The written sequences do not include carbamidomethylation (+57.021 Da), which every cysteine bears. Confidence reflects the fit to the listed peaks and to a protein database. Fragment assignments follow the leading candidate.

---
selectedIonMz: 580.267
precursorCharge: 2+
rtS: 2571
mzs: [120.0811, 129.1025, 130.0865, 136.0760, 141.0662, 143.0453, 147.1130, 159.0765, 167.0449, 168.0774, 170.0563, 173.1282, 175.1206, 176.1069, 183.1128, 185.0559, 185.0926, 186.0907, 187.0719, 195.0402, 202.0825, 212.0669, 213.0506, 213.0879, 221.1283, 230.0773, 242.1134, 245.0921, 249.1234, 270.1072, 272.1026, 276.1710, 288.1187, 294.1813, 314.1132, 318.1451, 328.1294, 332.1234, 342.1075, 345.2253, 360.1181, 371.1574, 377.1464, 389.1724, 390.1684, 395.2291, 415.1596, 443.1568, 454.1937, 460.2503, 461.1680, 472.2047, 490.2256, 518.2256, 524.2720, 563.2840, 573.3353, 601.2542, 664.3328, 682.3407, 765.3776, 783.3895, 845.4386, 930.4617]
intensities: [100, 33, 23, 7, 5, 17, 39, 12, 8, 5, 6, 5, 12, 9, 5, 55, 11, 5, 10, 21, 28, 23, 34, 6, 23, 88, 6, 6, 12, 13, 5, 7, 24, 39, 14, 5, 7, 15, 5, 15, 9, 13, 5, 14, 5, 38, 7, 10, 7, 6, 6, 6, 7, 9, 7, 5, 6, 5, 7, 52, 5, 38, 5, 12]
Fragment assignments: 147.1130 is y1, 294.1813 is y2, 395.2291 is y3, 524.2720 is y4, 682.3407 is y6, 783.3895 is y7, 930.4617 is y8, 230.0773 is b2, 377.1464 is b3, 129.1025 is y1-H2O, 130.0865 is y1-NH3, 276.1710 is y2-H2O, 563.2840 is y5-H2O, 664.3328 is y6-H2O, 765.3776 is y7-H2O, 212.0669 is b2-H2O, 213.0506 is b2-NH3, 360.1181 is b3-NH3, 461.1680 is b4-NH3, 202.0825 is a2, 141.0662 is internal TG-H2O, 159.0765 is internal TG, 187.0719 is internal GE, 221.1283 is internal FT-CO, 249.1234 is internal FT, 270.1072 is internal TGE-H2O, 288.1187 is internal TGE, 120.0811 is immonium F
Rank 1: DNFTTGETFK (firm, 99%)
PTMs: none; Chemical formula: C51H74N12O19; Matched intensity: 66%; Backbone bonds with an ion: 7 of 9; From protein: Hydrolase (PMI2875, B4EZB5)

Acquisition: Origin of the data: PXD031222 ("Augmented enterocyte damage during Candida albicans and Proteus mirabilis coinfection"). Species listed for the study: Candida albicans and Proteus mirabilis HI4320. The protease used was trypsin. Measurements were performed with Q Exactive HF as the instrument.